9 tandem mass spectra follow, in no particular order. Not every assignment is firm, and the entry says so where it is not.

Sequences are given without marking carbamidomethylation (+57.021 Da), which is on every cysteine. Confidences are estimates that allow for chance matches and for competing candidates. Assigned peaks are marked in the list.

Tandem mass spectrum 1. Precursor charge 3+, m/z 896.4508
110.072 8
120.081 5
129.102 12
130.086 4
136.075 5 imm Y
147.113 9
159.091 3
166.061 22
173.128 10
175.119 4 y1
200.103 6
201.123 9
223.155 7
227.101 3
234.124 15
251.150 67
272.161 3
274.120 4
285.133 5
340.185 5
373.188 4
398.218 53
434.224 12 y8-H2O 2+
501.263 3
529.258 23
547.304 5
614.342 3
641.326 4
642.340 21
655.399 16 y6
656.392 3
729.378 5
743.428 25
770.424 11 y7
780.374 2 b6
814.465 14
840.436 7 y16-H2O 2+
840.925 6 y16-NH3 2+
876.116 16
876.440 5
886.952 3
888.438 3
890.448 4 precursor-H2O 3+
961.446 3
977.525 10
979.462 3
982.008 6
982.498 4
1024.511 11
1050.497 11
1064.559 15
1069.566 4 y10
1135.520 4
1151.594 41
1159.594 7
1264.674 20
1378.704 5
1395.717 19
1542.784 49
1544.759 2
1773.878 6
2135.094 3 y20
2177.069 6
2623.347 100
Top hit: LYM(ox)EARPLEEGLAEAIDDGRIGPR - 0.65 or another sequence or form - 0.35

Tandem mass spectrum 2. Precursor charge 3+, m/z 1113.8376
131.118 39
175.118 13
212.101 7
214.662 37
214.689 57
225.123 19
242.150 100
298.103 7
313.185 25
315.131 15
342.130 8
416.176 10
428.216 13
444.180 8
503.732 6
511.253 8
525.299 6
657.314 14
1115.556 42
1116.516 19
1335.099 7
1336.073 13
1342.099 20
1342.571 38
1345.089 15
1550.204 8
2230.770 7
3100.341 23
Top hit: no confident match

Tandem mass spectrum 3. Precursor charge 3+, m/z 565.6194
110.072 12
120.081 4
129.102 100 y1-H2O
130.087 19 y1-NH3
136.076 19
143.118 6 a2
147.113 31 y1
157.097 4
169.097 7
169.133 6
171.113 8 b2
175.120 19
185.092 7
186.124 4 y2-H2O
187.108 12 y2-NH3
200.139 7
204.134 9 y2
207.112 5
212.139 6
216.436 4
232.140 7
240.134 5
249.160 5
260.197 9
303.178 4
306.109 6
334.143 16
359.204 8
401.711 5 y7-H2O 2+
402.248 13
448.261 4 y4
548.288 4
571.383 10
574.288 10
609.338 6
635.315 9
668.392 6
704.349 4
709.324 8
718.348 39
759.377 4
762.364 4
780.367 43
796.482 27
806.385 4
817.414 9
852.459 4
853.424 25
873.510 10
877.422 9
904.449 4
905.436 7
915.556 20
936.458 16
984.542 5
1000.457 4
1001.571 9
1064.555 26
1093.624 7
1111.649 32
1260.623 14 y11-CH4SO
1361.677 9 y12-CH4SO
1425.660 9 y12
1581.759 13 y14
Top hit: LGVTM(ox)KNDEKDLMGK - 0.80 or another sequence or form - 0.20

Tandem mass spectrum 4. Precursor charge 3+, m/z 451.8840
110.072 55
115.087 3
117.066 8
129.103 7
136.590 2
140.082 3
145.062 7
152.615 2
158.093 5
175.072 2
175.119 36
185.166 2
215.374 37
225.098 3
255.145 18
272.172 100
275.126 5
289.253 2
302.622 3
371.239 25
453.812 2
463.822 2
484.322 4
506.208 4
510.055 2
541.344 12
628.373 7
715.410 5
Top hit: unassigned

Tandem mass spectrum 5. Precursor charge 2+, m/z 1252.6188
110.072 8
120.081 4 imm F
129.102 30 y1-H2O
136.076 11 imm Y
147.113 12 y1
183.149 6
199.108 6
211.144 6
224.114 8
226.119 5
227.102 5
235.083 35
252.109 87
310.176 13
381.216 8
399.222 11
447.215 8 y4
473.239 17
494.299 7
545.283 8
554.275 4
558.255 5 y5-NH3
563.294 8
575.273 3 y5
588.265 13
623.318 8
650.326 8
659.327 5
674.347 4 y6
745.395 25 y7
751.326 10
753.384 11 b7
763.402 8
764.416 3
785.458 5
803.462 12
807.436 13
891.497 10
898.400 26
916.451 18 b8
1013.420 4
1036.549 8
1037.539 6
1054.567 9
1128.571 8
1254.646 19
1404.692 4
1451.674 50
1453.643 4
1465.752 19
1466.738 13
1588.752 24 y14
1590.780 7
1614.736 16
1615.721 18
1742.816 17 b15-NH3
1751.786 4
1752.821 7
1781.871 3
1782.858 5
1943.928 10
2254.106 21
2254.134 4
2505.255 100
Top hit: KAGYSFVYPFGWQEVAVQGQDK - 0.75 or another sequence or form - 0.25

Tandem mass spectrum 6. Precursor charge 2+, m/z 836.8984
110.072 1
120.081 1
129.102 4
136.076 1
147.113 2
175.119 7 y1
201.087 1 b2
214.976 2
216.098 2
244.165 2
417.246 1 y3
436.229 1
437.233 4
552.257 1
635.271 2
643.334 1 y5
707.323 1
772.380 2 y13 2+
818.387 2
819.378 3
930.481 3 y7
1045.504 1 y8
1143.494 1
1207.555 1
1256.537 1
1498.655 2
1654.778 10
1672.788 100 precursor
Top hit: EAIANEDRMPELER - 0.90
Modifications: none | Species: Brachypodium distachyon

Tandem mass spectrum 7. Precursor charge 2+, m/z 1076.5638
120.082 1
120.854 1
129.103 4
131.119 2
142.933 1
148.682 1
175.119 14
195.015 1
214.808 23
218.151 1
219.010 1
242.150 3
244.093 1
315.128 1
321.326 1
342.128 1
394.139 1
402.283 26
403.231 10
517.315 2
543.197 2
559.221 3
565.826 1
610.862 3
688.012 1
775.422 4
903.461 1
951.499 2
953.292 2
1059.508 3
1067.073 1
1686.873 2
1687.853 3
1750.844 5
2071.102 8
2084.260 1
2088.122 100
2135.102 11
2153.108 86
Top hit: unidentified

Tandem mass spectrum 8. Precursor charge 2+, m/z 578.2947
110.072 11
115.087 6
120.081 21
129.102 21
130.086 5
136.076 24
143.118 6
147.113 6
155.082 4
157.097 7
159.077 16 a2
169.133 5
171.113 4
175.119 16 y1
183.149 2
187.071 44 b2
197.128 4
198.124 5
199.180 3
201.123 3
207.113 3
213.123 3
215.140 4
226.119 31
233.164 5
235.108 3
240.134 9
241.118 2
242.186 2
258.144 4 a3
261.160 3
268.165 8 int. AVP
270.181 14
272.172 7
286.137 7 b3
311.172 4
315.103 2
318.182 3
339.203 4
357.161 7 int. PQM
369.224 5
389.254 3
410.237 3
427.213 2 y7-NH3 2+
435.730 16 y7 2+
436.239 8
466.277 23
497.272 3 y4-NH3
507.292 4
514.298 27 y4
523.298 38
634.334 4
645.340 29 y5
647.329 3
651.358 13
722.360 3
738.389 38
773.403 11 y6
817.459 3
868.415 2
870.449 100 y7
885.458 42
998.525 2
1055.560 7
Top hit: DAVPQMPLER - 0.95
Modifications: none

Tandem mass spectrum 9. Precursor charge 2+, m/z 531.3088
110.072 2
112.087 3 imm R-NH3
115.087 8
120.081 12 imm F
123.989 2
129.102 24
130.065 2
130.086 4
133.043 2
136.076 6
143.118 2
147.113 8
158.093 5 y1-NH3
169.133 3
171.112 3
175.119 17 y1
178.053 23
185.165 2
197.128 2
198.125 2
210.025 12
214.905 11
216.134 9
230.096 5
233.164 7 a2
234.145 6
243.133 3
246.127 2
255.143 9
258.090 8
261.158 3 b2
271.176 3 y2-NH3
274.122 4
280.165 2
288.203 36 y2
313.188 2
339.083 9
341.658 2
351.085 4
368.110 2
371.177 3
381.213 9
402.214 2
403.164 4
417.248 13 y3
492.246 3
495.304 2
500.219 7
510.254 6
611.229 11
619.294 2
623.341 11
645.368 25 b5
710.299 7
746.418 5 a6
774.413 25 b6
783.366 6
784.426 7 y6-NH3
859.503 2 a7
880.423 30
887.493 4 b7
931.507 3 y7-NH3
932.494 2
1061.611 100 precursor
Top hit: LFRLDELR - 0.45 or another sequence or form - 0.55

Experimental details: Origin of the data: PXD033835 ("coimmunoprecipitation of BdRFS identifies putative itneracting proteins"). Sample: Brachypodium distachyon. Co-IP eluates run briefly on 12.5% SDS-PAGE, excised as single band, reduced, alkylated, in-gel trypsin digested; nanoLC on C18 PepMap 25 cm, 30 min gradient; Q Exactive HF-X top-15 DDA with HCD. Protein cleavage by trypsin. Where isotope peaks gave a fragment's charge, it was converted to its singly charged m/z.